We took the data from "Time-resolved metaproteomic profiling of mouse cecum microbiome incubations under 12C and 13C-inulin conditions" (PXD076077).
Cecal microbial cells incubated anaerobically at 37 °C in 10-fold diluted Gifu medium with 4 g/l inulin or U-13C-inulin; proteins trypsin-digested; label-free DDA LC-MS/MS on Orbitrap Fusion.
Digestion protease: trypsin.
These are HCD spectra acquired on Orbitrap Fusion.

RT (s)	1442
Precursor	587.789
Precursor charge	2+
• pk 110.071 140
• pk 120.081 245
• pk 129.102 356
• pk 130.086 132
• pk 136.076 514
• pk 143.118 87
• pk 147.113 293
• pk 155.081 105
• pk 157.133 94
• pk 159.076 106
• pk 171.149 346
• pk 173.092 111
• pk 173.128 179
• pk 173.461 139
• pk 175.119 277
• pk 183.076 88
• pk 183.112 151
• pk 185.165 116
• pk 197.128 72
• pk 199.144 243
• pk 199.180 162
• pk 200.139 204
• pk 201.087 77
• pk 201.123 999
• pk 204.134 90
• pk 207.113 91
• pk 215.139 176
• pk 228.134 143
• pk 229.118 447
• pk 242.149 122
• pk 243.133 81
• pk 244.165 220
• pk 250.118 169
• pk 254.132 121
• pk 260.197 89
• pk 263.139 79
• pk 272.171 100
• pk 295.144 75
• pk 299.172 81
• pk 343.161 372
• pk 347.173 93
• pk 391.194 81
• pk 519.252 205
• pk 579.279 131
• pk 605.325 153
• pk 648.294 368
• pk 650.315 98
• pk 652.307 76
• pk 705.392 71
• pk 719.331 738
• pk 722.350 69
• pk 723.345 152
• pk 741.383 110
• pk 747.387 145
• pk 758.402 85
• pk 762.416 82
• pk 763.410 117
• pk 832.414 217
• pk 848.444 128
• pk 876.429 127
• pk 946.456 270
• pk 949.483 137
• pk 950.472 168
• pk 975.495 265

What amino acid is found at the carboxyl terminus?
Arginine, i.e. R.

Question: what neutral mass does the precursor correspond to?
The calculation (m/z − 1.00728) × 2 returns 1173.563 Da.

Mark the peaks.
y1	175.119
y3	391.194
y4	519.252
y5	648.294
y6	719.331
y7	832.414
y8	946.456
b2	229.118
b3	343.161
a2	201.123
precursor-NH3 2+	579.279
int(NLA)	299.172

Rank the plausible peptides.
1. DLNLAEQTDR (0.99)

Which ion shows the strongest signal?
That's a2 at m/z 201.123, in other words the first 2 residues (DL), charge 1+, minus CO.

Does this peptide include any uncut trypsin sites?
There are none.